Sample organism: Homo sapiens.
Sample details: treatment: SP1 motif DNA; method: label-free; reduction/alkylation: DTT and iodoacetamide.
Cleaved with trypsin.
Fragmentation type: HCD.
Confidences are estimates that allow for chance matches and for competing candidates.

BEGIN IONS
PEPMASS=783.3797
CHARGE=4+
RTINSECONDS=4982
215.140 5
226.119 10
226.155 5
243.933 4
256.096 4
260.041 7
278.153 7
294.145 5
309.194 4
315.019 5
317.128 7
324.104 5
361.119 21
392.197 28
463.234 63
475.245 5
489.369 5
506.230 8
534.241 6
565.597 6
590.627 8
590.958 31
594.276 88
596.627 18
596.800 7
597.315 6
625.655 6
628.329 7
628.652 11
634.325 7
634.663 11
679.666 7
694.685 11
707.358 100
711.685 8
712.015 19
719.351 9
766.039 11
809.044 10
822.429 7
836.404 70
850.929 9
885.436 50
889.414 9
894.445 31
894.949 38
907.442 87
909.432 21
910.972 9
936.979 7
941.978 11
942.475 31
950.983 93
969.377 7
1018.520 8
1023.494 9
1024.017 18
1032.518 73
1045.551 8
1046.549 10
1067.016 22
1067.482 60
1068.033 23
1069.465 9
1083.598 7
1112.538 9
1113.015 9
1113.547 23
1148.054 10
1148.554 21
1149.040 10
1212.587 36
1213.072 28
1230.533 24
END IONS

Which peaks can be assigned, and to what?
{"226.119": "b2-H2O", "226.155": "internal KP", "278.153": "y2", "317.128": "internal MAN", "324.104": "internal YC[+57.0215]", "361.119": "internal C[+57.0215]AE", "392.197": "y3", "463.234": "y4", "506.230": "b4", "534.241": "y9²⁺", "594.276": "y5", "596.627": "b16³⁺", "634.325": "b17³⁺", "634.663": "b17³⁺ iso1", "707.358": "y6", "719.351": "b6", "836.404": "y7", "850.929": "b15²⁺", "885.436": "b16-H2O²⁺", "894.445": "b16²⁺", "894.949": "b16²⁺ iso1", "907.442": "y8", "941.978": "b17-H2O²⁺", "942.475": "b17-NH3²⁺", "950.983": "b17²⁺", "1023.494": "b18-H2O²⁺", "1024.017": "b18-NH3²⁺", "1032.518": "b18²⁺", "1045.551": "b9", "1067.482": "y9", "1112.538": "b19²⁺", "1148.054": "b20²⁺", "1148.554": "b20²⁺ iso1", "1149.040": "y20-H2O²⁺", "1212.587": "b21²⁺", "1230.533": "y10"}

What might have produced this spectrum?
- DKFDGRPTKPPPNSYSLYC[+57.0215]AELMANMK, 99%